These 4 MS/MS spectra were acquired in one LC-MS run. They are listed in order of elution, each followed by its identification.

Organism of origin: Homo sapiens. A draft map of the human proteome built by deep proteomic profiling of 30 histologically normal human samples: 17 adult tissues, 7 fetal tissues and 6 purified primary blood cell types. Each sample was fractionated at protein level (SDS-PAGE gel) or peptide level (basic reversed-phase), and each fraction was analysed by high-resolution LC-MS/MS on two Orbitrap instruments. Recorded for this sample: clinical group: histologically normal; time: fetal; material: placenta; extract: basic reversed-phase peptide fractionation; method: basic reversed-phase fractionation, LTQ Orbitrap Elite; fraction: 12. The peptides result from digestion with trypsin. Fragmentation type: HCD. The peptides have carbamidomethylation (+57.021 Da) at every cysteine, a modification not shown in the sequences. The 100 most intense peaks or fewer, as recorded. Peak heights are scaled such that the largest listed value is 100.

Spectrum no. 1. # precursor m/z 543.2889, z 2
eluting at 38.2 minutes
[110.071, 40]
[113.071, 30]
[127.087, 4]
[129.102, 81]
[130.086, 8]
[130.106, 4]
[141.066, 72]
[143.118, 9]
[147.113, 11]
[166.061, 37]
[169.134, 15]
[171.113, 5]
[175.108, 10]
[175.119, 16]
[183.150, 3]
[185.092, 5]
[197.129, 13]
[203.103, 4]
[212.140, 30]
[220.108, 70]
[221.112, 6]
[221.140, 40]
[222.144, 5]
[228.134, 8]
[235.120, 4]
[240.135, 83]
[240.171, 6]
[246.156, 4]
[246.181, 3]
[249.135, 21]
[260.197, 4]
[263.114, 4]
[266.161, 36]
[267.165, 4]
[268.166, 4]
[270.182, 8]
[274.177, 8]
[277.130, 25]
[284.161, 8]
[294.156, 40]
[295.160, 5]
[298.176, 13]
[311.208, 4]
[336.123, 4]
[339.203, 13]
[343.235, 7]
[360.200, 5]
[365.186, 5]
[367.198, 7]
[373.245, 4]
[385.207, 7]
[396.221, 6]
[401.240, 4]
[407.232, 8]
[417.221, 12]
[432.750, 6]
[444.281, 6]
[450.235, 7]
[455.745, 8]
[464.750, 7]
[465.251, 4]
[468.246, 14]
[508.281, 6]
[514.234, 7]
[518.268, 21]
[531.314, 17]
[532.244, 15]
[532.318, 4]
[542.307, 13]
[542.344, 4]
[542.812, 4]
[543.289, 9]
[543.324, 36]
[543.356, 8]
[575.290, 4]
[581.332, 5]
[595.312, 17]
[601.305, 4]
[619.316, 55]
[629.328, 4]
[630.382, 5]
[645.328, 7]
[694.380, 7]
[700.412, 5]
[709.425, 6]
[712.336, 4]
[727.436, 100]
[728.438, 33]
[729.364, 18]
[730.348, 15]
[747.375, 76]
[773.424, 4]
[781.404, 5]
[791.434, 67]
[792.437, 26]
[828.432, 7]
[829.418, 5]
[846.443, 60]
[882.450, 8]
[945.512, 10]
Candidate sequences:
1) [+43.0058]-PVVQTTGNAR 99%
Explained intensity: 35%
Protein match: Neutral cholesterol ester hydrolase 1 (NCEH1, Q6PIU2)
Ion assignments:
  113.071 a1+
  141.066 b1+
  175.119 y1+
  212.140 a2+
  240.135 b2+
  246.156 y2+
  311.208 a3+
  339.203 b3+
  360.200 y3+
  365.186 y7-H2O++
  417.221 y4+
  450.235 b4-NH3+
  464.750 y9-NH3++
  465.251 y9-NH3++ isotope
  518.268 y5+
  543.289 parent++
  601.305 y6-H2O+
  619.316 y6+
  729.364 y7-H2O+
  730.348 y7-NH3+
  747.375 y7+
  828.432 y8-H2O+
  829.418 y8-NH3+
  846.443 y8+
  945.512 y9+

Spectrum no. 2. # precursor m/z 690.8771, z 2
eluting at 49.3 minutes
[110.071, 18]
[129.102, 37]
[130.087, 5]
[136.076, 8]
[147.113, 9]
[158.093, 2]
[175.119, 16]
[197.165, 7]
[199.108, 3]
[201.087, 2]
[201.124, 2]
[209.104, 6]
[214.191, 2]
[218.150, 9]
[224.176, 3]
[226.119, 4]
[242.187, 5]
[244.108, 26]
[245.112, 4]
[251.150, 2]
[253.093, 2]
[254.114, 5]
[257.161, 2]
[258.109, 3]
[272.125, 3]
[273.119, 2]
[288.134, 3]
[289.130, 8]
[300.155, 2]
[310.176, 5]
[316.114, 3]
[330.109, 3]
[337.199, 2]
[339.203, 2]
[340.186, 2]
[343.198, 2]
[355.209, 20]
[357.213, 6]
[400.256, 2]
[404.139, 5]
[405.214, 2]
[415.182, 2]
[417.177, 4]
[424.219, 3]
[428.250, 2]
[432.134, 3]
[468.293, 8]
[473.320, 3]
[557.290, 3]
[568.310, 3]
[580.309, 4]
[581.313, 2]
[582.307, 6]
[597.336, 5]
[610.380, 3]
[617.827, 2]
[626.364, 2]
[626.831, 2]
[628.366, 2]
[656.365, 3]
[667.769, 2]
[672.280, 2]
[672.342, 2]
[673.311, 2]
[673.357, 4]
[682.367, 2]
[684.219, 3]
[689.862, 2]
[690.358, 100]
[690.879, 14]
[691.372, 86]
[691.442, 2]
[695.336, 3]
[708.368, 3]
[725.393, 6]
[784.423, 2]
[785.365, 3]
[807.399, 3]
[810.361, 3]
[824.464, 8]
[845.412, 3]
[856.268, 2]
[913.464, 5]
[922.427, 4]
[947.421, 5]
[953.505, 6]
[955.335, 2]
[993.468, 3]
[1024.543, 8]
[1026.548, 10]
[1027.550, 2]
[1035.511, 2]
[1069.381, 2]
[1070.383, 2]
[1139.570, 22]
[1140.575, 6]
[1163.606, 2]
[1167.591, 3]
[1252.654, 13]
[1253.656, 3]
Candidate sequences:
1) KLDAQ[+0.9840]VQELHAK 99%
Explained intensity: 44%
Protein match: Myosin-10 (MYH10, P35580)
Ion assignments:
  110.071 Imm-H
  129.102 y1-H2O+
  130.087 y1-NH3+
  147.113 y1+
  201.087 int(AQ[+0.9840])
  201.124 y2-NH3+
  209.104 int(HA)
  214.191 a2+
  218.150 y2+
  224.176 b2-H2O+
  242.187 b2+
  251.150 int(LH)
  258.109 int(QE)
  300.155 int(LDA)
  316.114 int(DAQ[+0.9840])
  337.199 y3-H2O+
  339.203 b3-H2O+
  340.186 b3-NH3+
  355.209 y3+
  357.213 b3+
  400.256 a4+
  415.182 int(DAQ[+0.9840]V)
  428.250 b4+
  468.293 y4+
  557.290 b5+
  580.309 y5-NH3+
  581.313 y5-NH3+ isotope
  582.307 b10++
  597.336 y5+
  617.827 b11++
  626.831 y11++
  628.366 a6+
  656.365 b6+
  682.367 parent-NH3++
  690.879 parent++
  708.368 y6-NH3+
  725.393 y6+
  784.423 b7+
  824.464 y7+
  913.464 b8+
  953.505 y8+
  1024.543 y9+
  1026.548 b9+
  1027.550 b9+ isotope
  1139.570 y10+
  1140.575 y10+ isotope
  1163.606 b10+
  1252.654 y11+
  1253.656 y11+ isotope

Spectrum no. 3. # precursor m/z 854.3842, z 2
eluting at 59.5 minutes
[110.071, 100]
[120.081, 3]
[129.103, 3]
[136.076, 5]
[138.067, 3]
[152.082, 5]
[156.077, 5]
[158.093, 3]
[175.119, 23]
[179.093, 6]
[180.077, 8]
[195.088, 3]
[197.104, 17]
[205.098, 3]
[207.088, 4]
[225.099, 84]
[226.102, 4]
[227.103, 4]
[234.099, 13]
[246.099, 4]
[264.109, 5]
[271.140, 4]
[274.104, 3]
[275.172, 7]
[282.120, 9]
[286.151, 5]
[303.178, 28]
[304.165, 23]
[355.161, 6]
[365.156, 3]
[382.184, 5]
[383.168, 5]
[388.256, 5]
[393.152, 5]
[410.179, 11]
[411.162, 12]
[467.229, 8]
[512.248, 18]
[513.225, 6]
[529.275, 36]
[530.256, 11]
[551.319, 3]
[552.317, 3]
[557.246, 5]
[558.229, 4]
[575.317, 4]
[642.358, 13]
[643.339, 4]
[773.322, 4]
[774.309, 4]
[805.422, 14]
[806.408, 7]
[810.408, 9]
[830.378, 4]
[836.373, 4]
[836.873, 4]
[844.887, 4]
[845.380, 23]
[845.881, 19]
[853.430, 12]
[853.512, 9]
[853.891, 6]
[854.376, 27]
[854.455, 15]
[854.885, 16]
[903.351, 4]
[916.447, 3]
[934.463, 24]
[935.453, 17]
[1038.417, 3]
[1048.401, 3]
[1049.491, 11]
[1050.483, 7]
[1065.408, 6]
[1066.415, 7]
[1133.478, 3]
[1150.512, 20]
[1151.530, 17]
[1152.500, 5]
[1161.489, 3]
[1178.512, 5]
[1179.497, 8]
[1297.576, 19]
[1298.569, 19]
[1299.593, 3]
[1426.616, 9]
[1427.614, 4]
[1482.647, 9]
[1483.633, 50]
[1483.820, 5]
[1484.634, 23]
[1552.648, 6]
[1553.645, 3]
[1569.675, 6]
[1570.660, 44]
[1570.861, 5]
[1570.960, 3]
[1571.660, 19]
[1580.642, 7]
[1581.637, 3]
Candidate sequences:
1) HSGQ[+0.9840]FTDEYLPEQR 99%
Explained intensity: 47%
Protein match: Nidogen-2 (NID2, Q14112)
Ion assignments:
  110.071 Imm-H
  120.081 Imm-F
  136.076 Imm-Y
  158.093 y1-NH3+
  175.119 y1+
  197.104 a2+
  207.088 b2-H2O+
  225.099 b2+
  226.102 b2+ isotope
  227.103 int(PE)
  264.109 b3-H2O+
  274.104 int(SGQ[+0.9840])
  282.120 b3+
  286.151 y2-NH3+
  303.178 y2+
  355.161 int(PEQ)
  383.168 a4+
  393.152 b4-H2O+
  411.162 b4+
  512.248 y4-NH3+
  529.275 y4+
  558.229 b5+
  642.358 y5+
  774.309 b7+
  805.422 y6+
  845.380 parent-H2O++
  845.881 parent-H2O++ isotope
  903.351 b8+
  916.447 y7-H2O+
  934.463 y7+
  1038.417 a9+
  1048.401 b9-H2O+
  1049.491 y8+
  1066.415 b9+
  1161.489 b10-H2O+
  1179.497 b10+

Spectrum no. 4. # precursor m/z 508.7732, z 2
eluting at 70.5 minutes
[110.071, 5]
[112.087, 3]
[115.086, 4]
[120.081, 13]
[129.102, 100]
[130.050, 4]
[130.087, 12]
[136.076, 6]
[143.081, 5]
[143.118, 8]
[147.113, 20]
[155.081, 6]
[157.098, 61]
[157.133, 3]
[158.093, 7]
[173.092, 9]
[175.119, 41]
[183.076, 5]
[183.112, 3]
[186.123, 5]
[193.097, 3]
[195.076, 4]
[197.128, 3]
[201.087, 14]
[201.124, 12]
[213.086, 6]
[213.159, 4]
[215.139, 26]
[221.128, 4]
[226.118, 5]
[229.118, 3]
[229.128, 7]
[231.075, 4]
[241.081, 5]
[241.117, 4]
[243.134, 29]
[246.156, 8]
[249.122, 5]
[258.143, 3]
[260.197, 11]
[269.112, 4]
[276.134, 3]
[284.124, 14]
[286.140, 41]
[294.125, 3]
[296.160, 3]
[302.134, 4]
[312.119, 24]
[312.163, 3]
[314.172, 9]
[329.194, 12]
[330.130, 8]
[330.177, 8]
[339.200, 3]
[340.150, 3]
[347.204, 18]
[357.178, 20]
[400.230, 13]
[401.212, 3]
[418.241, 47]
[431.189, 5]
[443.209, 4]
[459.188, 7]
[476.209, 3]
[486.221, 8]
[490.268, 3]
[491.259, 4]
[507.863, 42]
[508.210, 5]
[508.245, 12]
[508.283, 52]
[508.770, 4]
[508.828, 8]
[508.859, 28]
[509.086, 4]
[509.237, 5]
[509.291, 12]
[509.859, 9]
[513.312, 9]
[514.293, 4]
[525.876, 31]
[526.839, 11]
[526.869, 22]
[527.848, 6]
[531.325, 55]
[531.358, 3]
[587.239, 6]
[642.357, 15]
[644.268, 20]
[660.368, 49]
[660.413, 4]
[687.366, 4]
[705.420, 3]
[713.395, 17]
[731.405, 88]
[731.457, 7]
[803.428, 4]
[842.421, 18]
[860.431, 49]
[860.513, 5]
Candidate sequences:
1) [+43.0058]-LEAELATAR 99%
Explained intensity: 58%
Protein match: Angiomotin (AMOT, Q4VCS5)
Ion assignments:
  112.087 Imm-R-NH3
  129.102 a1+
  155.081 int(AT-H2O)
  157.098 b1+
  158.093 y1-NH3+
  173.092 int(AT)
  175.119 y1+
  183.076 int(EA-H2O)
  201.087 int(EA)
  215.139 int(EL-CO)
  229.128 y2-NH3+
  243.134 int(EL)
  246.156 y2+
  258.143 a2+
  286.140 b2+
  296.160 int(AEL-H2O)
  312.119 int(EAE-H2O)
  314.172 int(AEL)
  329.194 y3-H2O+
  330.130 int(EAE)
  330.177 y3-NH3+
  347.204 y3+
  357.178 b3+
  400.230 y4-H2O+
  401.212 y4-NH3+
  418.241 y4+
  486.221 b4+
  508.770 parent++
  513.312 y5-H2O+
  531.325 y5+
  642.357 y6-H2O+
  660.368 y6+
  713.395 y7-H2O+
  731.405 y7+
  842.421 b8+